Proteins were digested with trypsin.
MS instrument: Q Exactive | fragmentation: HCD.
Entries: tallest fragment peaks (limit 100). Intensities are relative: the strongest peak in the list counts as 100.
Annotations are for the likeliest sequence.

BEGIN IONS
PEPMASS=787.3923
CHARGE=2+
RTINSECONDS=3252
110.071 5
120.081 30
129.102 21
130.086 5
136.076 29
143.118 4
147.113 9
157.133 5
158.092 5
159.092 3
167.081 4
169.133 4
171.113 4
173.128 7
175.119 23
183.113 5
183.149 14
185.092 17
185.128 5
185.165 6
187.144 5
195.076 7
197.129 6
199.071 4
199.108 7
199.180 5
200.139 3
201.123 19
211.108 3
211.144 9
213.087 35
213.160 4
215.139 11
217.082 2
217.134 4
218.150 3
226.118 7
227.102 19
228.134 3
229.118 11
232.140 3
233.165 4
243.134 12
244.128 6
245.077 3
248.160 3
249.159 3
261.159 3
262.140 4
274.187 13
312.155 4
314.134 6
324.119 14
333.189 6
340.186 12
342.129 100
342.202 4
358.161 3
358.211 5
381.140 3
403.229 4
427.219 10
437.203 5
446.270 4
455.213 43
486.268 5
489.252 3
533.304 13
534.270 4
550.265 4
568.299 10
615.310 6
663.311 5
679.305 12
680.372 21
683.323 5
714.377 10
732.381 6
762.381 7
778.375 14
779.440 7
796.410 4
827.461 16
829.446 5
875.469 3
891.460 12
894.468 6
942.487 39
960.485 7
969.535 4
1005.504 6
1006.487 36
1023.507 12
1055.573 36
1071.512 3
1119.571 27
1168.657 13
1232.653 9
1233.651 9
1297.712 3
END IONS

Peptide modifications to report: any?
Yes, specifically oxidation on M10.

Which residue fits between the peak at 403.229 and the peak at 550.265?
Between the peaks lies a gap of 147.036, matching methionine (M) with oxidation, for which the residue mass is 147.035.

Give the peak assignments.
mz,ion
175.12,y1 +R
274.19,y2 +V
403.23,y3 +E
550.27,y4 +M(ox)
679.31,y5 +E
778.38,y6 +V
891.46,y7 +L
1119.57,y9 +VE
1232.65,y10 +L
213.09,b2 +DP
342.13,b3 +E
455.21,b4 +L
683.32,b6 +VE
796.41,b7 +L
158.09,y1-NH3
486.27,y4-CH4SO
615.31,y5-CH4SO
714.38,y6-CH4SO
827.46,y7-CH4SO
1055.57,y9-CH4SO
1168.66,y10-CH4SO
195.08,b2-H2O
324.12,b3-H2O
437.20,b4-H2O
185.09,a2
314.13,a3
427.22,a4
340.19,PEL internal
342.20,ELV internal
568.30,PELVE internal
1233.65,y10 13C

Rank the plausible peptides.
DPELVELVEM(ox)EVR, 99%

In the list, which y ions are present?
y1, y2, y3, y4, y5, y6, y7, y9 and y10.

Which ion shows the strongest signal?
At m/z 342.129 the ion is b3, which denotes the first 3 residues (DPE), charge 1+.

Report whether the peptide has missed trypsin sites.
There are none.

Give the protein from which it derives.
Elongation factor Tu (tuf, B5Y989, Coprothermobacter proteolyticus), residues 143 to 155.